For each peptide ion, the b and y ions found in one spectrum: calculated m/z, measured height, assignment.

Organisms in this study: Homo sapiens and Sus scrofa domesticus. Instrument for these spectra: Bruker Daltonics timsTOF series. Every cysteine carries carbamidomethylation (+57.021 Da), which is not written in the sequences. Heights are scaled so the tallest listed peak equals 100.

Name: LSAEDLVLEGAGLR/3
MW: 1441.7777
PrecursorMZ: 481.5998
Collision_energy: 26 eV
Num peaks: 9
345.224 54 y3
401.203 78 b4
416.262 84 y4
473.283 75 y5
516.230 85 b5
602.326 100 y6
629.314 40 b6
715.410 39 y7
728.383 57 b7

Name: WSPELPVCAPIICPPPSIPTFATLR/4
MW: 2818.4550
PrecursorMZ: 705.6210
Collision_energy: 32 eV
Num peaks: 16
389.251 99 y3
403.232 100 y7 2+
460.288 79 y4
500.214 80 b4
600.343 58 y11 2+
607.356 35 y5
613.298 77 b5
648.869 95 y12 2+
708.404 70 y6
710.351 50 b6
805.457 64 y7
809.419 61 b7
926.013 57 y17 2+
1040.487 55 b9
1102.625 42 y10
1569.846 55 y14

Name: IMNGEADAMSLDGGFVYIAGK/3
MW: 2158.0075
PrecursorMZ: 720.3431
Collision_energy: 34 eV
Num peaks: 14
275.171 98 y3
513.766 9 y10 2+
545.239 56 b5
551.319 95 y5
616.276 100 b6
650.387 67 y6
731.303 44 b7
797.456 24 y7
802.340 58 b8
911.499 65 y9
933.380 23 b9
1020.412 40 b10
1026.526 66 y10
1139.609 62 y11

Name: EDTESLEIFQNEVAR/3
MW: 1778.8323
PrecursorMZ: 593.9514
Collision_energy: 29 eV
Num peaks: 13
245.077 87 b2
345.224 69 y3
346.124 43 b3
432.222 65 y7 2+
474.267 41 y4
588.310 100 y5
675.283 54 b6
716.369 79 y6
804.326 38 b7
863.437 40 y7
917.410 59 b8
976.521 32 y8
1105.564 42 y9

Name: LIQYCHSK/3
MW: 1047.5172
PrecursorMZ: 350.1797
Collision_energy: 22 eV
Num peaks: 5
347.652 44 y5 2+
371.204 100 y3
531.234 59 y4
694.298 34 y5
822.356 72 y6

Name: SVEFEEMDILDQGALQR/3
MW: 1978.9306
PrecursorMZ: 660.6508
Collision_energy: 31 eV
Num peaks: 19
303.178 7 y2
316.150 50 b3
394.206 82 y7 2+
416.262 51 y3
450.749 52 y8 2+
463.219 63 b4
487.299 78 y4
544.320 58 y5
592.261 84 b5
672.379 58 y6
721.304 21 b6
787.406 100 y7
852.344 38 b7
900.490 39 y8
967.371 14 b8
1013.574 37 y9
1080.455 24 b9
1128.601 7 y10
1308.566 16 b11

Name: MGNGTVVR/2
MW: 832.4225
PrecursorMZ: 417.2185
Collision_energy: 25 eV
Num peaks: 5
373.256 21 y3
474.303 4 y4
531.325 13 y5
645.368 24 y6
702.389 100 y7

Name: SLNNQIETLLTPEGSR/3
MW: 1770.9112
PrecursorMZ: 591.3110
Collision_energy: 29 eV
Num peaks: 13
224.611 8 y4 2+
319.172 100 y3
448.215 22 y4
545.268 76 y5
557.268 85 b5
646.315 19 y6
670.352 51 b6
672.362 43 y12 2+
759.400 64 y7
799.394 39 b7
872.484 31 y8
900.442 40 b8
973.531 45 y9

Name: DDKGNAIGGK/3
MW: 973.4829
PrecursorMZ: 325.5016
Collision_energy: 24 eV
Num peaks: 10
204.134 64 y2
261.156 100 y3
359.156 52 b3
374.240 22 y4
416.178 77 b4
445.277 28 y5
530.221 67 b5
559.320 49 y6
601.258 68 b6
616.341 45 y7